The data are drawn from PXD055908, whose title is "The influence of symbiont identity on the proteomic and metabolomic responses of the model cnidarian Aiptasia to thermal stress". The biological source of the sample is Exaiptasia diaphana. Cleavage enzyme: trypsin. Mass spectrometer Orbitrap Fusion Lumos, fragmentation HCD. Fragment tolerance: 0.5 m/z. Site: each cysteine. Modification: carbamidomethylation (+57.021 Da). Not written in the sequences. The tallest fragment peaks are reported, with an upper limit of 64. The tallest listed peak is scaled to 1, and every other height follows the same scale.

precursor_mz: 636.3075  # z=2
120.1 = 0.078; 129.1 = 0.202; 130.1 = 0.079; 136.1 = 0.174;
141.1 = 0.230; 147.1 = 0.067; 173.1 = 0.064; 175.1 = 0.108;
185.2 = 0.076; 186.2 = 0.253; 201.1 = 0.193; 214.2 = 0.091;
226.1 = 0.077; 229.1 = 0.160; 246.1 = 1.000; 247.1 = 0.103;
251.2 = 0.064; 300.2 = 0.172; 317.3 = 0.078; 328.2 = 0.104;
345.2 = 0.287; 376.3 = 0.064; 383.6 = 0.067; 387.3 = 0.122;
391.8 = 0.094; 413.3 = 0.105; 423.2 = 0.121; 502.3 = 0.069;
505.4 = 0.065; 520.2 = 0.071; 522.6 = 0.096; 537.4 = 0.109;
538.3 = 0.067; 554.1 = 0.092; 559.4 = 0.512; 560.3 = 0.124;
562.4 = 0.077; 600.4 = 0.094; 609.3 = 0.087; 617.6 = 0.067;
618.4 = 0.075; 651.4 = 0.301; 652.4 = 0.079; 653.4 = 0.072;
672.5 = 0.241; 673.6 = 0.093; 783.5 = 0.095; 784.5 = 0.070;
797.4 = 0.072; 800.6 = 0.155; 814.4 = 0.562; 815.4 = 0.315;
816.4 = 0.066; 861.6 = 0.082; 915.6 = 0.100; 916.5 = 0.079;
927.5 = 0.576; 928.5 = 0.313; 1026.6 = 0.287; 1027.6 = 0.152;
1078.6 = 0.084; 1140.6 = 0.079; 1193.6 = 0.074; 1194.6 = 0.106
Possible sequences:
#1 MNVLYNNFEK (prob. 0.99)
Molecular formula: C57H86N14O17S
Calculated mass: 1270.6016 Da
Precursor error: -0.9 ppm
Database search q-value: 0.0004
Neutral mass: 1270.600 Da
Residues whose order the peaks leave open: F8-E9
Peak identities:
imm F 120.1
y1-H2O 129.1
imm Y 136.1
y1 147.1
b2-NH3 229.1
b2 246.1
b3-NH3 328.2
b3 345.2
y3 423.2
y4-NH3 520.2
y4 537.4
y5 651.4
y5 isotope 652.4
y6-NH3 797.4
y6 814.4
y6 isotope 815.4
y7 927.5
y7 isotope 928.5
y8 1026.6
y8 isotope 1027.6
y9 1140.6